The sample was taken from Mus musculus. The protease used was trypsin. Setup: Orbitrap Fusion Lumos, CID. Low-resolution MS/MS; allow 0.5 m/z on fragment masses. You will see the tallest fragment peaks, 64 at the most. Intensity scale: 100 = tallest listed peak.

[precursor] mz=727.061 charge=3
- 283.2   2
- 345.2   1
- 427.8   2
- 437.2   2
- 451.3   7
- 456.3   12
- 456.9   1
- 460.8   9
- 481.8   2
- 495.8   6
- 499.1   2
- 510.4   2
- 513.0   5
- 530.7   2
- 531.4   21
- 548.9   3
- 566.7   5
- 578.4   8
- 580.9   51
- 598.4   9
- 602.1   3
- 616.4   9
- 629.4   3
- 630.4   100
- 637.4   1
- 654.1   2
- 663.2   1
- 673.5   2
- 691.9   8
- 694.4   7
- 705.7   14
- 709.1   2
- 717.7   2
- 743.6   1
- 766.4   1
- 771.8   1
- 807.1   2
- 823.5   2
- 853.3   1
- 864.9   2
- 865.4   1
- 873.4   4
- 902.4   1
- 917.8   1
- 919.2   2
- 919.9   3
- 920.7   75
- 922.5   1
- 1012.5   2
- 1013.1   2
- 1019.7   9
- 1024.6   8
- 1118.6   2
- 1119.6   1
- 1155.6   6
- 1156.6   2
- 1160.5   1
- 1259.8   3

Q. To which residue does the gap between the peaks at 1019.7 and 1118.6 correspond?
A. A gap of 98.9 fits valine (V), residue mass 99.1.

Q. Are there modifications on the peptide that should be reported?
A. Yes, the following: a TMTpro tag on the N-terminus, oxidation on M1 and a TMTpro tag on K15.

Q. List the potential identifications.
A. (+304.21)-M(+15.99)VSQSHAVVPEGADK(+304.21)
Probability: 99%
Next best: none in contention

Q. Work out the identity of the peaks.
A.
y1 451.3
y6(2+) 460.8
b6(2+) 495.8
y7(2+) 510.4
b7(2+) 531.4
b8(2+) 580.9
b9(2+) 630.4
y4 694.4
y6 920.7
y7 1019.7
y8 1118.6
y8 13C 1119.6
b9 1259.8

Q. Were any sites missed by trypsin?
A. None present.

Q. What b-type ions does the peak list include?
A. b6, b7, b8 and b9.

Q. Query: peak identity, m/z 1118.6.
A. The peak at m/z 1118.6 is the ion y8, which here means the last 8 residues (VVPEGADK), charge 1+.

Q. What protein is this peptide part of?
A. Macrophage mannose receptor 1 (Mrc1, Q61830), residues 488 to 502.